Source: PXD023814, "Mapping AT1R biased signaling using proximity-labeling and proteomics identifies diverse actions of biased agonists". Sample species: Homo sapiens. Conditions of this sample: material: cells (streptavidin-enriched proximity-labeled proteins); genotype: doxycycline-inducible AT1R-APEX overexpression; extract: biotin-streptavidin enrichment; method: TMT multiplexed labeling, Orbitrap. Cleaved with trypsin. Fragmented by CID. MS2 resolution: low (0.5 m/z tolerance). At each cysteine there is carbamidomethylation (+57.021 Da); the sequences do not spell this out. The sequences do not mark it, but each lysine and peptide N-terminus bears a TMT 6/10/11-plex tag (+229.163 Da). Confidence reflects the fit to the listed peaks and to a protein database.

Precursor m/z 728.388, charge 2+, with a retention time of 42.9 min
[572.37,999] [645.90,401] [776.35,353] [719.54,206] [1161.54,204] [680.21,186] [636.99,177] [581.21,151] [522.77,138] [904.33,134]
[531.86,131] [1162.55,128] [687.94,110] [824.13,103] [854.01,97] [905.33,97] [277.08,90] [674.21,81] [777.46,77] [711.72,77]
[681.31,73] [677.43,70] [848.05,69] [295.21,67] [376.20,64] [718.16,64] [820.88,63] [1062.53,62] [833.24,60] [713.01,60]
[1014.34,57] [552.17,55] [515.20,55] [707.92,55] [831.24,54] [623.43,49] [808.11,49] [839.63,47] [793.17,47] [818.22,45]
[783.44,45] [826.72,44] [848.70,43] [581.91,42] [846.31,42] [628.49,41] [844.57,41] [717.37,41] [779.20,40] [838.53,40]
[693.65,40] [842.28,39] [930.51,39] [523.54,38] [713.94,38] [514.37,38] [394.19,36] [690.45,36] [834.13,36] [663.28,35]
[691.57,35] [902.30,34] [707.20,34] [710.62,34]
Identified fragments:
| m/z | ion |
|---|---|
| 295.21 | y2 +EF |
| 394.19 | y3 +V |
| 552.17 | y5 +GT |
| 680.21 | y7 +GA |
| 779.20 | y8 +V |
| 514.37 | b3 +AVN |
| 677.43 | b4 +Y |
| 776.35 | b5 +V |
| 833.24 | b6 +G |
| 904.33 | b7 +A |
| 1062.53 | b9 +GT |
| 1161.54 | b10 +V |
| 277.08 | y2-H2O |
| 719.54 | precursor-H2O++ |
| 681.31 | y7 M+1 |
| 777.46 | b5 M+1 |
| 834.13 | b6 M+1 |
| 905.33 | b7 M+1 |
| 1162.55 | b10 M+1 |
Sequences that fit:
* AVNYVGAGTVEF [0.99]
Modified residues: only the fixed ones; Elemental formula: C64[13C]4H103N14[15N]O20; Calculated mass: 1454.7608 Da; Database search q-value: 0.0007; Source protein: Methylcrotonoyl-CoA carboxylase subunit alpha, mitochondrial (MCCC1, Q96RQ3); Position in protein: 312-323; Measured neutral mass: 1454.761 Da; Order taken from the database: A1-N3, G8-T9, E11-F12